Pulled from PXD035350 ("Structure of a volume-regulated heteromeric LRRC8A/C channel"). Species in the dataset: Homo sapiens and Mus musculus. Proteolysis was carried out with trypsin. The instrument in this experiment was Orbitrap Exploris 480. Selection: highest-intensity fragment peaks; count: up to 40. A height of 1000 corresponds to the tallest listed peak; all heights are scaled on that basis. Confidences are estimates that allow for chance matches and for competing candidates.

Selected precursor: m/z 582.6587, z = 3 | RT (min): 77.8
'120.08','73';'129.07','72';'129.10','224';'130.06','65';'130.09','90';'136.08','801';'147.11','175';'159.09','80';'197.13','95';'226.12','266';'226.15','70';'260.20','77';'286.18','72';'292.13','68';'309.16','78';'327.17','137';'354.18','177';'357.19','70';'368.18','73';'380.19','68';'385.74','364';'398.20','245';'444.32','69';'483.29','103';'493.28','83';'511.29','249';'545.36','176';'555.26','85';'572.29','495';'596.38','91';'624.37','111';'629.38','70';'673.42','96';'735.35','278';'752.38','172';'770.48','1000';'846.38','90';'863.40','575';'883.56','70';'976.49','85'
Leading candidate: KPMTNYQIPQTALLK
Confidence: firm
Alternatives: none in contention
PTMs: none
Error: -0.2 ppm
Matched intensity: 84%
Bond coverage: 11 of 14
Protein: Vacuolar protein sorting-associated protein 52 homolog (VPS52, Q8N1B4)
Position in protein: 251-265
Precursor neutral mass: 1744.954 Da
Stretches of unproven order: K1-P2, T4-N5, A12-L13
Marked peaks:
'120.08','73' ?;'129.07','72' ?;'129.10','224' y(1)-H2O;'130.06','65' ?;'130.09','90' y(1)-NH3;'136.08','801' Y immonium;'147.11','175' y(1);'159.09','80' ?;'197.13','95' ?;'226.12','266' int PQ;'226.15','70' b(2);'260.20','77' y(2);'286.18','72' int TAL;'292.13','68' int YQ;'309.16','78' int PQT-H2O;'327.17','137' int PQT;'354.18','177' ?;'357.19','70' b(3);'368.18','73' b(6)²⁺;'380.19','68' ?;'385.74','364' y(7)²⁺;'398.20','245' int PQTA;'444.32','69' y(4);'483.29','103' ?;'493.28','83' ?;'511.29','249' int PQTAL;'545.36','176' y(5);'555.26','85' b(5)-NH3;'572.29','495' b(5);'596.38','91' ?;'624.37','111' int PQTALL;'629.38','70' ?;'673.42','96' y(6);'735.35','278' b(6);'752.38','172' ?;'770.48','1000' y(7);'846.38','90' b(7)-NH3;'863.40','575' b(7);'883.56','70' y(8);'976.49','85' b(8)